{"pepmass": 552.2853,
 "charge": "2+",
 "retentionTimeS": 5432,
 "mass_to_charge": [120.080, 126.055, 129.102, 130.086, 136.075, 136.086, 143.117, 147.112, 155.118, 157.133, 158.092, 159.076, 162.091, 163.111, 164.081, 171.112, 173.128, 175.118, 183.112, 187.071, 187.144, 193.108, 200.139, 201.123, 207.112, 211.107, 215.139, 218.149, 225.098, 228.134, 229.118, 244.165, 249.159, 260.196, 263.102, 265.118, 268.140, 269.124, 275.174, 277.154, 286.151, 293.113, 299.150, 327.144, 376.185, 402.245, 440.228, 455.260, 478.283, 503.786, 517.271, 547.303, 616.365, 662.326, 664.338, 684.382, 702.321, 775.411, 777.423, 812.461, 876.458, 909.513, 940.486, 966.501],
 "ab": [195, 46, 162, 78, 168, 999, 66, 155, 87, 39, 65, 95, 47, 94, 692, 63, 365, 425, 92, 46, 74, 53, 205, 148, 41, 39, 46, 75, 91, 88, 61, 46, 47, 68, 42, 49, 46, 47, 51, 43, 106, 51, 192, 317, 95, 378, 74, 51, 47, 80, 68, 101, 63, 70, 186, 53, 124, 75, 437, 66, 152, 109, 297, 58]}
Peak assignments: imm F (120.080) | imm Y (136.075) | a1 (136.086) | y1-NH3 (158.092) | b1 (164.081) | y1 (175.118) | VQ-CO internal (200.139) | VQ internal (228.134) | YL-CO internal (249.159) | FD internal (263.102) | YL internal (277.154) | y2-NH3 (286.151) | a2 (299.150) | b2 (327.144) | LFD internal (376.185) | y3 (402.245) | b3 (440.228) | y4 (517.271) | y5 (664.338) | b5 (702.321) | y6 (777.423) | y7 (940.486)
What it could be:
  (+26)-HYLFDVQR, 90%
Calculated monoisotopic mass: 1102.5560 Da | Share of listed intensity explained: 61% | Protein match: ATP synthase peripheral stalk subunit b, mitochondrial (ATP5PB, P24539) | Position in protein: 164-171 | Organism: Homo sapiens

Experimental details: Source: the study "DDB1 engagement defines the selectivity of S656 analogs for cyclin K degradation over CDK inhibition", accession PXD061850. The specimen is from Homo sapiens. Protease used: trypsin. How were the spectra acquired? On Q Exactive HF, using HCD.